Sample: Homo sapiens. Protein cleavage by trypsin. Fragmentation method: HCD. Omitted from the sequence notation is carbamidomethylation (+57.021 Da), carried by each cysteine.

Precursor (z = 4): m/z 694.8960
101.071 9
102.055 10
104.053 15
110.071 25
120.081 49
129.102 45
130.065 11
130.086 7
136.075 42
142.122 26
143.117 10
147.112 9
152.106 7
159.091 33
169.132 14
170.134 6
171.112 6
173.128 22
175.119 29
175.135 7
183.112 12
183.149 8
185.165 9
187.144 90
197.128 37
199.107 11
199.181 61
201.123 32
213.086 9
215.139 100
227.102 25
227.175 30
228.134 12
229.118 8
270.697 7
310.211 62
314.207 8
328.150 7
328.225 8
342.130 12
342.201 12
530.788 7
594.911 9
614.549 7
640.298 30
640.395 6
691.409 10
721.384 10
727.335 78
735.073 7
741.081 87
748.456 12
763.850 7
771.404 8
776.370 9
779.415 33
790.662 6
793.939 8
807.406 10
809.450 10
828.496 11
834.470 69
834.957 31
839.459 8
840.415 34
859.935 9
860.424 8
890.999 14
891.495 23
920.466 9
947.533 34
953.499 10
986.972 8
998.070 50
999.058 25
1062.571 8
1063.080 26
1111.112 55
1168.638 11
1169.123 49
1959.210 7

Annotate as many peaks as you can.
{"imm E": 102.055, "imm Y": 136.075, "int(IS-CO)": 173.128, "y1": 175.119, "int(IS-H2O)": 183.112, "a2": 187.144, "b2-H2O": 197.128, "int(PE-CO)": 199.107, "int(LI-CO)": 199.181, "int(IS)": 201.123, "int(DP)": 213.086, "b2": 215.139, "int(PE)": 227.102, "int(LI)": 227.175, "int(ID)": 229.118, "b3-H2O": 310.211, "int(LIS)": 314.207, "int(PET)": 328.150, "b3": 328.225, "int(DPE)": 342.130, "int(LID)": 342.201, "y6": 640.298, "y7": 727.335, "y20 3+": 741.081, "y21 3+": 779.415, "y15 2+": 834.470, "y8": 840.415, "y16 2+": 890.999, "y16 2+ isotope": 891.495, "y17 2+": 947.533, "y9": 953.499, "y18 2+": 998.070, "y20 2+": 1111.112, "y21 2+": 1168.638}

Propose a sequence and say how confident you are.
LTLIDPETLLPRLKGYLISGSSYAR
Est. probability: 99%

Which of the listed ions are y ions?
y1, y6, y7, y8, y9, y15, y16, y17, y18, y20 and y21.

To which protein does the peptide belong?
Cullin-associated NEDD8-dissociated protein 1 (CAND1, Q86VP6), residues 958 to 982.